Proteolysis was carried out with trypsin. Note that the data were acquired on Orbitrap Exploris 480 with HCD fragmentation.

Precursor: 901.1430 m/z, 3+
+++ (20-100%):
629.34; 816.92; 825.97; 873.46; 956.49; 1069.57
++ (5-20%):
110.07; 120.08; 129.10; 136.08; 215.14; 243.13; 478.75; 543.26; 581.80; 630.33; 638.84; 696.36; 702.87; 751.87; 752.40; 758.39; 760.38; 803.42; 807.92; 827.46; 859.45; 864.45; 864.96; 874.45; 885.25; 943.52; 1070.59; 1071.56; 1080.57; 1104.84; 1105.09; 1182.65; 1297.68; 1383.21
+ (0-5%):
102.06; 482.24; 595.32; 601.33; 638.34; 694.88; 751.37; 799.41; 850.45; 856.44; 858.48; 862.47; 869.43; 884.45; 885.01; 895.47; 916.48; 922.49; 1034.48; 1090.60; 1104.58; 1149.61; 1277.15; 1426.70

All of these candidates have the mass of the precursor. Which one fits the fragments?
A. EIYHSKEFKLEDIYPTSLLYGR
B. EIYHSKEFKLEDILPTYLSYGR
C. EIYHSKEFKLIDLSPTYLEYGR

B, namely EIYHSKEFKLEDILPTYLSYGR.

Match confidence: 0.90
Peak annotations: 102.06: a(1); 110.07: immonium H; 120.08: immonium F; 136.08: immonium Y; 215.14: a(2); 243.13: b(2); 478.75: y(8)++; 482.24: y(4); 543.26: b(4); 581.80: b(9)++; 595.32: y(5); 629.34: b(10)-H2O++; 638.34: b(10)++; 638.84: b(10)++ iso1; 702.87: b(11)++; 751.37: b(12)-H2O++; 751.87: b(12)-NH3++; 758.39: b(6); 760.38: b(12)++; 807.92: b(13)-H2O++; 816.92: b(13)++; 864.45: b(14)-H2O++; 869.43: b(7)-H2O; 873.46: b(14)++; 895.47: p-NH3+++; 956.49: y(8); 1034.48: b(8); 1069.57: y(9); 1071.56: y(18)-NH3++; 1182.65: y(10); 1297.68: y(11); 1426.70: y(12)